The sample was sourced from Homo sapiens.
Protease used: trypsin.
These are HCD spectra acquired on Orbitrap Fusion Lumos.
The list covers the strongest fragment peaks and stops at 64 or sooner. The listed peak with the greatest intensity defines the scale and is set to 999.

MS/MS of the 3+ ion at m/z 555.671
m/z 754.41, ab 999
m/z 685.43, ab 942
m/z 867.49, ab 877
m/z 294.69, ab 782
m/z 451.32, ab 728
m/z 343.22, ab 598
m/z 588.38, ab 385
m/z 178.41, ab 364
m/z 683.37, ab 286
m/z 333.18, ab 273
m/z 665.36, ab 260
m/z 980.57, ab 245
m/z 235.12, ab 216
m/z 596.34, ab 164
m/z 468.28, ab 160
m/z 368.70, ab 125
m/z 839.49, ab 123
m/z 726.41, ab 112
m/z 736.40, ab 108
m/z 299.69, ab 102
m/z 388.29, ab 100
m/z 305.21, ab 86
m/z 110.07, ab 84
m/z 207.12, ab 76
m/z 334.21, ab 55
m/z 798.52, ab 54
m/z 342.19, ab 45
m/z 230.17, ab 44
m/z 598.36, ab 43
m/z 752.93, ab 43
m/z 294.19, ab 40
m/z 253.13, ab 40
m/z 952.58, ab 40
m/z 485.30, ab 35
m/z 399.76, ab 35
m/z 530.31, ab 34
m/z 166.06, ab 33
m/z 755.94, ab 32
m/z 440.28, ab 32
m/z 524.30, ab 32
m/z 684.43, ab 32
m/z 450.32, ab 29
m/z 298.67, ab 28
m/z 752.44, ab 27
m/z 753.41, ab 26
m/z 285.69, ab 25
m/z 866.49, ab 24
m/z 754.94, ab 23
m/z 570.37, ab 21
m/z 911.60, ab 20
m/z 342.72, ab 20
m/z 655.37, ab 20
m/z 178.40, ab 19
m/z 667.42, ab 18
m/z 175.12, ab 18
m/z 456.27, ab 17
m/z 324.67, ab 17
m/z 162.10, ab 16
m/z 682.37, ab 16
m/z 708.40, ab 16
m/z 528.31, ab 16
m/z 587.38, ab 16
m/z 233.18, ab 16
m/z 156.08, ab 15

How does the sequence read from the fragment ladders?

The precursor ion at m/z 555.671 carries charge 3+, so its neutral mass is 1663.991 Da.

y ladder, starting at 19.018 for water plus a proton, read from the C-terminus:
y1 451.32: +432.30 = K(+304.21)
y2 588.38: +137.06 = H
y3 685.43: +97.05 = P
y4 798.52: +113.09 = L/I
y5 911.60: +113.08 = L/I
The gap from the last y ion to the whole peptide (MH+) is 753.40, which corresponds to an open gap

b fragments, read from the N-terminus, starting with one proton (1.007):
b1 468.28: +467.27 = Y with the terminal +304.21
b2 596.34: +128.06 = Q
b3 683.37: +87.03 = S
b4 754.41: +71.04 = A
b5 867.49: +113.08 = L/I
b6 980.57: +113.08 = L/I
MH+ minus water minus the last b ion: 666.42 = an open gap

matched_peptide = (+304.21)-YQSALLPHK(+304.21); calculated_mass = 1663.991 Da. Note that the steps do not separate L from I.

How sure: very high
Ion assignments:
451.32: y1
588.38: y2
294.69: y2^2
685.43: y3
343.22: y3^2
798.52: y4
399.76: y4^2
911.60: y5
468.28: b1
596.34: b2
683.37: b3
754.41: b4
867.49: b5
980.57: b6
570.37: y2-18
667.42: y3-18
665.36: b3-18
736.40: b4-18
440.28: a1
655.37: a3
726.41: a4
839.49: a5
952.58: a6
207.12: internal PH-28
235.12: internal PH
110.07: imm H
305.21: whole tag